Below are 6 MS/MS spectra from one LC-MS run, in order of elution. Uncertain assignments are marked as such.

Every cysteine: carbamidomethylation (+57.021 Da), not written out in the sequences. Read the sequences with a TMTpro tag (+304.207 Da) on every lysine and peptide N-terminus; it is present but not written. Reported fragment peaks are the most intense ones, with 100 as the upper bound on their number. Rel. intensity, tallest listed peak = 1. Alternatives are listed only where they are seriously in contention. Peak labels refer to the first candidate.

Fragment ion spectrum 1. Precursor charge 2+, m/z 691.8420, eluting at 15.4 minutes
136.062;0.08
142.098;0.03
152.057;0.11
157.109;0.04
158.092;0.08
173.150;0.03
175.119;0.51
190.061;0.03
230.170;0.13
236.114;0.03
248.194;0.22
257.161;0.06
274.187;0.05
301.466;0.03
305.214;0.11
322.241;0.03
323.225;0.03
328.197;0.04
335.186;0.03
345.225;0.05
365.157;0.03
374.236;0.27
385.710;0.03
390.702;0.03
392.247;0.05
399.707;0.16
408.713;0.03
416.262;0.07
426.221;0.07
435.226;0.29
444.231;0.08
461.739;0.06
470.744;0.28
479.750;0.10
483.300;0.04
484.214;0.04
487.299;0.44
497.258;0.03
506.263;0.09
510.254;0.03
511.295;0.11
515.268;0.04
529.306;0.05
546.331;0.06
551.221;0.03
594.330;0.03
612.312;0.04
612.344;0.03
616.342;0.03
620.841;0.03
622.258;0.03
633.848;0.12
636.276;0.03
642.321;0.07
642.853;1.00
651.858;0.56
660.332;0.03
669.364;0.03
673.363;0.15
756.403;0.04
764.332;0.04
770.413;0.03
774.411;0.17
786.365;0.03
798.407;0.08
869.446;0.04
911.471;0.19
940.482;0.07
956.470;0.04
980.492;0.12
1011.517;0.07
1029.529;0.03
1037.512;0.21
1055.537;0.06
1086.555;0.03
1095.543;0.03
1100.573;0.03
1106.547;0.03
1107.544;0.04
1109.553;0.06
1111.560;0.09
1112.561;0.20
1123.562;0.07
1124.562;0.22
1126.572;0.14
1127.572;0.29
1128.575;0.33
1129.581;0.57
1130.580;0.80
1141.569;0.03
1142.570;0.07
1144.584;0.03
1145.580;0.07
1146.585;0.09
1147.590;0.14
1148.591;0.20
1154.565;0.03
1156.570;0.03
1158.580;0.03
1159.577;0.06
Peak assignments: y1 +R 175.119, y2 +V 274.187, y3 +A 345.225, y4 +A 416.262, y5 +A 487.299, y6 +E 616.342, y7 +G 673.363, y8 +T 774.411, y9 +H 911.471, b6(2+) 484.214, y1-H2O 157.109, y1-NH3 158.092, y2-NH3 257.161, y3-NH3 328.197, y8-H2O 756.403, b2-H3PO4 511.295, b3-H3PO4 612.344, b4-H3PO4 669.364, b5-H3PO4 798.407, b5-H3PO4(2+) 399.707, b6-H3PO4 869.446, b6-H3PO4(2+) 435.226, b7-H3PO4 940.482, b7-H3PO4(2+) 470.744, b8-H3PO4 1011.517, b8-H3PO4(2+) 506.263, prec-H3PO4(2+) 642.853, tag ion 305.214
Plausible peptides:
  S[+79.9663]HTGEAAAVR | 95%
Monoisotopic mass: 1381.6676 Da
Precursor mass error: +1.3 ppm
Matched intensity: 38%
Bond coverage: 9 of 9
Source protein: Bcl-2-like protein 13 (Bcl2l13, P59017)
Precursor neutral mass: 1381.669 Da

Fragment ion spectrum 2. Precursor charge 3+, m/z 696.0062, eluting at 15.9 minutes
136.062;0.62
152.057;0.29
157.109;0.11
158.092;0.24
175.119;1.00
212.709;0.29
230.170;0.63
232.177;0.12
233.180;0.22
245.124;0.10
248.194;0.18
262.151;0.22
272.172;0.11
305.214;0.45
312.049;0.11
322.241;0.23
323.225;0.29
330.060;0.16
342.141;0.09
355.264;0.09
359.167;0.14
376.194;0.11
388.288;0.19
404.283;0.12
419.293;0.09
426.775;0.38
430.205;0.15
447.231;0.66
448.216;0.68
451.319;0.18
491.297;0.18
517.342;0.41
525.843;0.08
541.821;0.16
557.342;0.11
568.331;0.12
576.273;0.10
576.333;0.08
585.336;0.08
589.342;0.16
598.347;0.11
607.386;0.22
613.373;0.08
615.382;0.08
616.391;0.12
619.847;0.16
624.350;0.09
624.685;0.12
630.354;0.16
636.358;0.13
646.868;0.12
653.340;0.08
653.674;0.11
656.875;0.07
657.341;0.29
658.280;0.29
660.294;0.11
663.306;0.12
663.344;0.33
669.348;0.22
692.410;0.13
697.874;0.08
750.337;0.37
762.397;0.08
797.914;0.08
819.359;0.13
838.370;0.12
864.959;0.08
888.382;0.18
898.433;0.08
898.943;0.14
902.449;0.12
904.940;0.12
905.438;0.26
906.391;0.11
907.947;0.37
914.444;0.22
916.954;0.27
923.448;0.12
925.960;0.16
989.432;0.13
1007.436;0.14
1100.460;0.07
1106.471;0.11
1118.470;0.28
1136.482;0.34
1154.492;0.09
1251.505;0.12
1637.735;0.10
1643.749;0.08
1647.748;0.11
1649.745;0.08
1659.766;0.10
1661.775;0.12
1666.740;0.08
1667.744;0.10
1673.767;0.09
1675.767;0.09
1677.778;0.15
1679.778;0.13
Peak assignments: y1 +R 175.119, y2 +S 262.151, y3 +N 376.194, y4 +A 447.231, y5 +E 576.273, y6 +S 663.306, y7 +S 750.337, b2(2+) +KD 426.775, b3(2+) +E 491.297, b4(2+) +T 541.821, b5(2+) +S 585.336, y1-H2O 157.109, y1-NH3 158.092, y2-NH3 245.124, y3-NH3 359.167, y4-NH3 430.205, y8-H3PO4 819.359, y9-H3PO4 906.391, y10-H3PO4 1007.436, y11-H3PO4 1136.482, y12-H3PO4 1251.505, b5-H2O(2+) 576.333, b6-H3PO4(2+) 619.847, prec-H3PO4(3+) 663.344, tag ion 305.214
Plausible peptides:
  KDETSS[+79.9663]SSEANSR | 90%
  KDETS[+79.9663]SSSEANSR | 5%
Localization is not certain.
Monoisotopic mass: 2084.9873 Da
Precursor mass error: +4.6 ppm
Matched intensity: 32%
Bond coverage: 11 of 12
Source protein: Histone-lysine N-methyltransferase EZH2 (Ezh2, Q61188)
Precursor neutral mass: 2084.997 Da

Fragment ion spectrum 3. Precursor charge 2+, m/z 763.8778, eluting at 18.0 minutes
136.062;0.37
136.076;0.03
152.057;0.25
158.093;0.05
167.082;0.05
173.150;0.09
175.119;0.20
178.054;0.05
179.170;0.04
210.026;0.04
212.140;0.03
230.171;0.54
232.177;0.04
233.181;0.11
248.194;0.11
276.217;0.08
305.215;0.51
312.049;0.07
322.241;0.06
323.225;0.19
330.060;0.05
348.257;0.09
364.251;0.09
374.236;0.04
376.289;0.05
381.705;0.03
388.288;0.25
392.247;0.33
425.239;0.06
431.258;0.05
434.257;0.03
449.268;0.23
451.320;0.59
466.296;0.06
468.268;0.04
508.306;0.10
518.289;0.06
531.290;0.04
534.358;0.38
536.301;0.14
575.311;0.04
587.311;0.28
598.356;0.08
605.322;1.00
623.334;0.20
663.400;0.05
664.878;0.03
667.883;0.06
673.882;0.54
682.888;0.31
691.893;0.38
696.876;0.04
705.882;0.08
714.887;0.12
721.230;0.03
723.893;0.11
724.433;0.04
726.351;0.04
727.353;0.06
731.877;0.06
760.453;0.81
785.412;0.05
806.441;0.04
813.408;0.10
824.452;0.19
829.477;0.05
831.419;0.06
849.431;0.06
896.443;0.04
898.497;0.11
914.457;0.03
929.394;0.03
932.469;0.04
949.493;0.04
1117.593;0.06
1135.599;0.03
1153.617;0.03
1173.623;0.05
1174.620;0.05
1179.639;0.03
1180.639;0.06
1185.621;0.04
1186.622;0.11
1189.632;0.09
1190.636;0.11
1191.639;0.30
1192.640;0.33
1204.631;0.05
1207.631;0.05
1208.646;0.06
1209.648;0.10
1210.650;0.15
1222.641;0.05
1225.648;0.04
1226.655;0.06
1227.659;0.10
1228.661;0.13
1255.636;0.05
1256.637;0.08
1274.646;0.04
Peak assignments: y1 +K 451.320, y2 +M[+15.9949] 598.356, y4 +PE 824.452, b1 +S 392.247, b2 +G 449.268, b3 +S 536.301, b6 +S[+79.9663]PE 929.394, y2-CH4SO 534.358, y3-CH4SO 663.400, y4-CH4SO 760.453, y4-H2O 806.441, b2-H2O 431.258, b3-H2O 518.289, b4-H3PO4 605.322, b6-H3PO4 831.419, a1 364.251, a3 508.306, prec-H3PO4(2+) 714.887, prec-CH4SO(2+) 731.877, tag ion 305.215
Plausible peptides:
  SGSS[+79.9663]PEM[+15.9949]K | 99%
Monoisotopic mass: 1525.7345 Da
Precursor mass error: +4.3 ppm
Matched intensity: 38%
Bond coverage: 6 of 7
Source protein: Serine/arginine repetitive matrix protein 2 (Srrm2, Q8BTI8)
Precursor neutral mass: 1525.741 Da

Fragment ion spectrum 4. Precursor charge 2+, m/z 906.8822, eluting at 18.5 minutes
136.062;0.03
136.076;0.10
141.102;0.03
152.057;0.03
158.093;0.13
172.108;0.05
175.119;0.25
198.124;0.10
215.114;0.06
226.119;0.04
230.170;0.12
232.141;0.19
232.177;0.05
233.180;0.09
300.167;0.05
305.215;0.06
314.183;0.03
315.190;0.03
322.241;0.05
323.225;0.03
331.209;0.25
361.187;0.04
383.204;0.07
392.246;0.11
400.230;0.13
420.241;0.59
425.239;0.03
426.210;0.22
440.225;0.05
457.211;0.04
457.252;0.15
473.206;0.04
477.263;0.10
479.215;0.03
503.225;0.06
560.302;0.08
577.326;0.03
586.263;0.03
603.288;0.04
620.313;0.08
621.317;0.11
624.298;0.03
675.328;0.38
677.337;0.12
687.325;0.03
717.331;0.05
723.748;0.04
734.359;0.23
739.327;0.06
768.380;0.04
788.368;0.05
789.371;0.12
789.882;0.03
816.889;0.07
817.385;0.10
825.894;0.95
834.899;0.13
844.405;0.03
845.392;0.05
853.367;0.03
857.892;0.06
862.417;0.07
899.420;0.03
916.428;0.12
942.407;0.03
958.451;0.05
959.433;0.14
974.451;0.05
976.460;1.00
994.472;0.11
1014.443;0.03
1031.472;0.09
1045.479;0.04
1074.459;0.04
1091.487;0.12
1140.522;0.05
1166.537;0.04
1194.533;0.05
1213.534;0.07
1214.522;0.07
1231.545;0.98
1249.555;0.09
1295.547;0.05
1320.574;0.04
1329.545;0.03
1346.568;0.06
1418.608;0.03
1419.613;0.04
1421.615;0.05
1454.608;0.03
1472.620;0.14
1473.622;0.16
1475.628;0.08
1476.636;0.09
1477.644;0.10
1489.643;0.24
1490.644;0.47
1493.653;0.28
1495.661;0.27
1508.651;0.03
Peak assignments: y1 +R 175.119, y2 +G 232.141, y3 +V 331.209, b1 +D 420.241, b2 +G 477.263, b3 +M[+15.9949] 624.298, b4 +D 739.327, b5 +N 853.367, y1-NH3 158.093, y2-NH3 215.114, y3-NH3 314.183, y4-H3PO4 400.230, y5-H3PO4 457.252, y6-H3PO4 620.313, y7-H3PO4 677.337, y8-H3PO4 734.359, y9-H3PO4 862.417, y10-H3PO4 976.460, y11-H3PO4 1091.487, y13-H3PO4 1295.547, b3-CH4SO 560.302, b4-CH4SO 675.328, b5-CH4SO 789.371, b7-CH4SO 974.451, b8-CH4SO 1031.472, b9-CH4SO 1194.533, a1 392.246, prec-H3PO4(2+) 857.892, imm Y 136.076, tag ion 305.215
Plausible peptides:
  DGM[+15.9949]DNQGGYGS[+79.9663]VGR | 99%
Monoisotopic mass: 1811.7470 Da
Precursor mass error: +1.6 ppm
Matched intensity: 40%
Bond coverage: 8 of 13
Source protein: Heterogeneous nuclear ribonucleoprotein H3 (Hnrnph3, D3Z3N4)
Precursor neutral mass: 1811.750 Da

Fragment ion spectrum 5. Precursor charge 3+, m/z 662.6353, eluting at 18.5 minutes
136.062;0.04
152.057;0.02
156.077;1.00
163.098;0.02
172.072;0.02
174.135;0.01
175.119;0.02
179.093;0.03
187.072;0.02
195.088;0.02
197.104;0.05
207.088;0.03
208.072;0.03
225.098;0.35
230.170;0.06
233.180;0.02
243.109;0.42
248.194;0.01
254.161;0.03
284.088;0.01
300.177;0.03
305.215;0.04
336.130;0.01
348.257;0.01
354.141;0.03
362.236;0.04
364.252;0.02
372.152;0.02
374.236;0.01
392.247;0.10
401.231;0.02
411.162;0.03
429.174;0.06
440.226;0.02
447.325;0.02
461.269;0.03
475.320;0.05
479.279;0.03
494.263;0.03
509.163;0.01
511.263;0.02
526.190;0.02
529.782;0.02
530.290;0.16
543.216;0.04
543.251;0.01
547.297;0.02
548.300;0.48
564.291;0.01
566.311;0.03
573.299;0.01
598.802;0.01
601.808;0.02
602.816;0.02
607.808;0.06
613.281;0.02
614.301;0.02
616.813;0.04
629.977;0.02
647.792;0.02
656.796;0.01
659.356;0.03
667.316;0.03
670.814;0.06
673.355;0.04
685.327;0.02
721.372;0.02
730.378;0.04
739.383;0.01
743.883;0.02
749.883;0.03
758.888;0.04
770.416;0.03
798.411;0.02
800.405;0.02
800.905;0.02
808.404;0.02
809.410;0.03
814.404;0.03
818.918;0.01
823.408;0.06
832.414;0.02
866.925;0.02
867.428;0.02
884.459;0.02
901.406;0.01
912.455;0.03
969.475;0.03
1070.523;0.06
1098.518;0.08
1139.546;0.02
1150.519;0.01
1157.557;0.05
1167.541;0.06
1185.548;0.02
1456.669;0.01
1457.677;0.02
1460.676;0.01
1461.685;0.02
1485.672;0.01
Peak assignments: y1 +H 156.077, y2 +S 243.109, y3 +E 372.152, y4 +G 429.174, y5 +N 543.216, y9 901.406, y13(2+) 670.814, b1 +S 392.247, b2 +S 479.279, b7(2+) 543.251, y2-H2O 225.098, y3-H2O 354.141, y4-H2O 411.162, y5-NH3 526.190, b2-H2O 461.269, b3-H3PO4 548.300, b5-H3PO4(2+) 401.231, b7-H3PO4(2+) 494.263, b8-H3PO4(2+) 529.782, b9-H3PO4(2+) 573.299, b9-H2O(2+) 613.281, b10-H3PO4(2+) 616.813, b10-H2O(2+) 656.796, b11-H3PO4(2+) 673.355, b12-H3PO4(2+) 730.378, b13-H3PO4(2+) 758.888, b14-H3PO4(2+) 823.408, b15-H3PO4(2+) 866.925, a1 364.252, prec-H3PO4(3+) 629.977, internal NG 172.072, internal GE 187.072, internal PR 254.161, internal PRGE 440.226, internal PRGEA 511.263, tag ion 305.215, b15-H3PO4(2+) M+1 867.428
Plausible peptides:
  SSS[+79.9663]PRGEASSLNGESH | 99%
Monoisotopic mass: 1984.8812 Da
Precursor mass error: +1.4 ppm
Matched intensity: 65%
Bond coverage: 9 of 15
Source protein: YY1-associated factor 2 (Yaf2, Q99LW6)
Precursor neutral mass: 1984.884 Da

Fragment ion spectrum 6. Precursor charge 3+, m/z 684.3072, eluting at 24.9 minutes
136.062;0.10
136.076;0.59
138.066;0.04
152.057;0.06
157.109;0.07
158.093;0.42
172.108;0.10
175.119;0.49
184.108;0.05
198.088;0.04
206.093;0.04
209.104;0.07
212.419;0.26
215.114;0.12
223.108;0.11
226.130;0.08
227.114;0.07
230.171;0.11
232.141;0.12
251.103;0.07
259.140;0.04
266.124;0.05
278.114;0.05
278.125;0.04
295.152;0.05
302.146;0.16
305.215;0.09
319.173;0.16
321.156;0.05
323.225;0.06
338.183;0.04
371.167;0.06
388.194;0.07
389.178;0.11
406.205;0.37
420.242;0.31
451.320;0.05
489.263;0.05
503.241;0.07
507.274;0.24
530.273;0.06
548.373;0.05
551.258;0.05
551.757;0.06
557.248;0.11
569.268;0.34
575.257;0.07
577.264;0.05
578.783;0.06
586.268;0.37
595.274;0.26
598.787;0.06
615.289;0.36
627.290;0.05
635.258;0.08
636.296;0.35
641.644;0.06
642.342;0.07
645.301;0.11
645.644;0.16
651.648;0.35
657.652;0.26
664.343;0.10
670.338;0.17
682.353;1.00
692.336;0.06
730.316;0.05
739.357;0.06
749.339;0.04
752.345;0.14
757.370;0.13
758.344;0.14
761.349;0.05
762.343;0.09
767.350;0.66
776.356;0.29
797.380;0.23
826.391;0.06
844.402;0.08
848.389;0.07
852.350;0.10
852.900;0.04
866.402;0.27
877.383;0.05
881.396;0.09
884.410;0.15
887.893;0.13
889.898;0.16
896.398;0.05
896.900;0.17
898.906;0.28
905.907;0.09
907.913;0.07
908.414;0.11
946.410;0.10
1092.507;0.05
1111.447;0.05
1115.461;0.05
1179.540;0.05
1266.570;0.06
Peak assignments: y1 +R 175.119, y2 +G 232.141, y3 +S 319.173, y4 +S 406.205, y5 +Y 569.268, y6 +L 682.353, y7 +D 797.380, y8 +S 884.410, b1 +D 420.242, b2 +S 507.274, b3 +Y 670.338, b4 +S 757.370, b5 +S 844.402, y1-H2O 157.109, y1-NH3 158.093, y2-NH3 215.114, y3-NH3 302.146, y4-H2O 388.194, y4-NH3 389.178, y5-H2O 551.258, y6-H2O 664.343, y8-H2O 866.402, y11-H3PO4(2+) 598.787, y14-H3PO4(2+) 767.350, b2-H2O 489.263, b4-H2O 739.357, b5-H2O 826.391, b8-H3PO4(2+) 578.783, b9-H3PO4(2+) 636.296, a3 642.342, prec-H3PO4(3+) 651.648, internal SY-CO 223.108, internal SY 251.103, imm Y 136.076, tag ion 305.215
Plausible peptides:
  DSYSSS[+79.9663]RSDLYSSGR | 60%
  DSYSSSRS[+79.9663]DLYSSGR | 30%
  DSYSS[+79.9663]SRSDLYSSGR | 5%
Localization is not certain.
Precursor neutral mass: 2049.900 Da

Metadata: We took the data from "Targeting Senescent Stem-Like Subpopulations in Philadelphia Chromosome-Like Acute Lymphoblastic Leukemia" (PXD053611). Derived from Mus musculus. The study looks for mechanisms of therapeutic escape in CRLF2-rearranged Ph-like acute lymphoblastic leukemia patient-derived xenografts treated in vivo with the JAK inhibitor ruxolitinib. Leukemia cells harvested at five treatment timepoints from two xenograft models were combined in one TMT16 phosphoproteomics pool. The pool was fractionated, and each run is one fraction. The sample: run type: fraction series; material: leukemia cells from xenograft; health: CRLF2-rearranged Ph-like B-cell acute lymphoblastic leukemia; treatment: ruxolitinib in vivo; extract: TiO2 phosphopeptide enrichment; mixed channels: ruxolitinib 0, 3, 7, 28, 56 days in two xenograft models; fraction: 11. Proteolysis was carried out with trypsin. Fragment spectra were generated by HCD and measured on Q Exactive HF.